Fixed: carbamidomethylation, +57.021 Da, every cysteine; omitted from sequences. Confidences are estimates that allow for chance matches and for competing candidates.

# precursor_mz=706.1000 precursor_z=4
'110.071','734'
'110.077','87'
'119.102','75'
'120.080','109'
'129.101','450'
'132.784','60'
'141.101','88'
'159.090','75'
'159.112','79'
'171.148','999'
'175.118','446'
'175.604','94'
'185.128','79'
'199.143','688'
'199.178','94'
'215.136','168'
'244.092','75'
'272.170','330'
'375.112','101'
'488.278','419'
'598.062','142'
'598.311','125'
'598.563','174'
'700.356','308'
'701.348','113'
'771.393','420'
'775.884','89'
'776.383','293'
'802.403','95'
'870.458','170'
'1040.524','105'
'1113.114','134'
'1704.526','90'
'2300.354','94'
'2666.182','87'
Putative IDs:
- VVVSGDDAWQTIHGYVSHVAPDLAER (confidence 90%)
Modified residues: none
Precursor error: -4.3 ppm
Bonds covered: 7 of 25
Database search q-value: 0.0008
Source protein: Ribonuclease E (SCO2599, Q9L1H8)
Taxon: Streptomyces coelicolor
Order not shown by the fragments: V3-I12, H13-H18, P21-D22, L23-E25
Peak identities:
110.071,H immonium
159.090,W immonium
171.148,a2
175.118,y1
185.128,int. LA
199.143,b2
215.136,int. TI
375.112,int. SGDD
488.278,y4
700.356,y6
771.393,y7
775.884,y14++
870.458,y8

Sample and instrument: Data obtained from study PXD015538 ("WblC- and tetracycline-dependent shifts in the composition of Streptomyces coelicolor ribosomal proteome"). Origin (species): Streptomyces coelicolor A3(2). Recorded for this sample: strain: A3(2); material: 70S ribosome fraction; genotype: wild type; treatment: untreated. Peptides were produced with trypsin as the protease. Mass spectrometer Q Exactive, fragmentation HCD.